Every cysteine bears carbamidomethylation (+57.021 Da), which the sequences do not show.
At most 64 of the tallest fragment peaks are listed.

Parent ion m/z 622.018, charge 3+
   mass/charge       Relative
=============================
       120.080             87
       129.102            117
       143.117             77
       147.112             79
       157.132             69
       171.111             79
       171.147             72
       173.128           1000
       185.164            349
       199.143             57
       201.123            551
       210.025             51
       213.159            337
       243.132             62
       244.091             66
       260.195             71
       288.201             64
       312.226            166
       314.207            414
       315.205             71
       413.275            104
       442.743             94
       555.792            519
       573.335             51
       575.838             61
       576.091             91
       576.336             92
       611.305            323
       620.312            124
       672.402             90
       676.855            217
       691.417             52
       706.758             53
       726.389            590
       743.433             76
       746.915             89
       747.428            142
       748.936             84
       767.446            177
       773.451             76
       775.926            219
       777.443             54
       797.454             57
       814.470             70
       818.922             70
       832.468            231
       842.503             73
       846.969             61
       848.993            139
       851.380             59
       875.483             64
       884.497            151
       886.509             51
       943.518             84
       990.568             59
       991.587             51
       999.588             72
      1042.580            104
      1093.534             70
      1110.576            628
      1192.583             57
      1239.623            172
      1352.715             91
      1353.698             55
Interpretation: SILVVIEPEHSESLALK [99%]
Modifications: none
Molecular formula: C84H142N20O27
Bonds covered: 10 of 16
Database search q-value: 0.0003
Precursor neutral mass: 1863.032 Da
Ion assignments:
129.102 y1-H2O
147.112 y1
171.147 int(VV-CO)
173.128 a2
185.164 int(LV-CO)
199.143 int(VV)
201.123 b2
213.159 int(LV)
243.132 int(IE)
260.195 y2
312.226 int(LVV)
314.207 b3
413.275 b4
442.743 y8²⁺
555.792 y10²⁺
611.305 y11-H2O²⁺
620.312 y11²⁺
676.855 y12²⁺
726.389 y13²⁺
747.428 y7
775.926 y14²⁺
832.468 y15²⁺
884.497 y8
1093.534 y10-NH3
1110.576 y10
1239.623 y11
1352.715 y12

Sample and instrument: Digested with trypsin. Instrument: LTQ Orbitrap Elite (fragmentation by HCD).